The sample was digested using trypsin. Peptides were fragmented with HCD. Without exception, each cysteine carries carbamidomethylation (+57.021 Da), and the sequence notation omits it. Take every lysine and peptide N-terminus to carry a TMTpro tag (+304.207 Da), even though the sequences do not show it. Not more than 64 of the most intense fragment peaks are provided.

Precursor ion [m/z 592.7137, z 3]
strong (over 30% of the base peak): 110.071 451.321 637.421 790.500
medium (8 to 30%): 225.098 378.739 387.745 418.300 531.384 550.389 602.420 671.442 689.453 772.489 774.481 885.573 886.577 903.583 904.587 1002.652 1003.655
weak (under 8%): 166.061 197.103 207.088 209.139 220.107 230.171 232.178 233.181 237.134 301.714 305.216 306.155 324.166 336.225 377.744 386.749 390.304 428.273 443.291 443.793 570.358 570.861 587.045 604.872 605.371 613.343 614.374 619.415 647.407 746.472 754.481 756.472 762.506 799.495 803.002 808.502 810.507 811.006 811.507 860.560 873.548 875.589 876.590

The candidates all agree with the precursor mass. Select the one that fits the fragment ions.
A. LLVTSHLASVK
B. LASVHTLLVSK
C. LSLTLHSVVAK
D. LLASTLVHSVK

D - LLASTLVHSVK. Looking at matched b and y ions, we get 6 for A, 4 for B, 2 for C and 14 for D.

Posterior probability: 99%
Fragment annotation: [(110.071, "imm(H)"), (197.103, "int. HS-CO"), (207.088, "int. HS-H2O"), (209.139, "int. VH-CO"), (225.098, "int. HS"), (237.134, "int. VH"), (305.216, "cleaved tag"), (306.155, "int. VHS-H2O"), (324.166, "int. VHS"), (378.739, "y4-H2O 2+"), (387.745, "y4 2+"), (390.304, "a1"), (418.300, "b1"), (428.273, "y5-H2O 2+"), (451.321, "y1"), (531.384, "b2"), (550.389, "y2"), (570.358, "b8 2+"), (602.420, "b3"), (604.872, "b9-H2O 2+"), (614.374, "y9-H2O 2+"), (619.415, "y3-H2O"), (637.421, "y3"), (671.442, "b4-H2O"), (689.453, "b4"), (756.472, "y4-H2O"), (762.506, "a5"), (772.489, "b5-H2O"), (774.481, "y4"), (790.500, "b5"), (873.548, "y5"), (875.589, "a6"), (885.573, "b6-H2O"), (886.577, "b6-H2O 13C"), (903.583, "b6"), (904.587, "b6 13C"), (1002.652, "b7"), (1003.655, "b7 13C")]